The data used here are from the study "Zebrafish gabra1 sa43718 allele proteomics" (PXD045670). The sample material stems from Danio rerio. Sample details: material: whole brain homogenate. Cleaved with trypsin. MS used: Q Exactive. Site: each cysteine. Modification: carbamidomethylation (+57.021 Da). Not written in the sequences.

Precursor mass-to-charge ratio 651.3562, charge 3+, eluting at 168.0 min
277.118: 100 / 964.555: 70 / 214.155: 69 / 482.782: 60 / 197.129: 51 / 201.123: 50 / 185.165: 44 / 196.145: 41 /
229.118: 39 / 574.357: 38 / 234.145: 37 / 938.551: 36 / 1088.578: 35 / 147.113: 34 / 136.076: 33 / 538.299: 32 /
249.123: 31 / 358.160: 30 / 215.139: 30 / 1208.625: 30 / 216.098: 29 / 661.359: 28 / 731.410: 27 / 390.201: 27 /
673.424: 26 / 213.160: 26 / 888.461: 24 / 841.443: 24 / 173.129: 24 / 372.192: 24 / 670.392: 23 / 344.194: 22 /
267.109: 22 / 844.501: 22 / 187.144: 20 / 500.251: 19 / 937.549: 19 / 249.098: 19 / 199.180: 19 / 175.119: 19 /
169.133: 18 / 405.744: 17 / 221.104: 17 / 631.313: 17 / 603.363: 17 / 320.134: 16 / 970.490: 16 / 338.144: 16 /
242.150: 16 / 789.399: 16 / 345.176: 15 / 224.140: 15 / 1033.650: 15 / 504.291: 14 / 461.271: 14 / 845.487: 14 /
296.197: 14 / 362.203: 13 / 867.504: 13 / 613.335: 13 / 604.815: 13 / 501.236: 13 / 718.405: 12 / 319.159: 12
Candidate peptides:
- QIFEILDEPGHVLVQSK (99%)
Molecular formula: C89H142N22O27 | Intensity explained: 64% | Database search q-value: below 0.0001 | Organism: Danio rerio | Neutral mass: 1951.047 Da
What each peak is:
internal FE	277.118
y9	964.555
a2	214.155
y9^2+	482.782
internal LD-CO	201.123
internal VL-CO	185.165
internal LD	229.118
y5	574.357
y2	234.145
y1	147.113
y10-H2O^2+	538.299
internal FE-CO	249.123
internal LDE	358.160
y11	1208.625
internal QS	216.098
y12^2+	661.359
internal IFE	390.201
y6	673.424
internal VL	213.160
b7-H2O	841.443
b3-NH3	372.192
y3-H2O	344.194
b4-H2O	500.251
y7^2+	405.744
b11-H2O^2+	631.313
internal PGHVLV	603.363
b8-H2O	970.490
b2	242.150
y3-NH3	345.176
b2-H2O	224.140
internal PGHVL	504.291
y4	461.271
y3	362.203
y8	867.504
b5-H2O	613.335
y11^2+	604.815
b4-NH3	501.236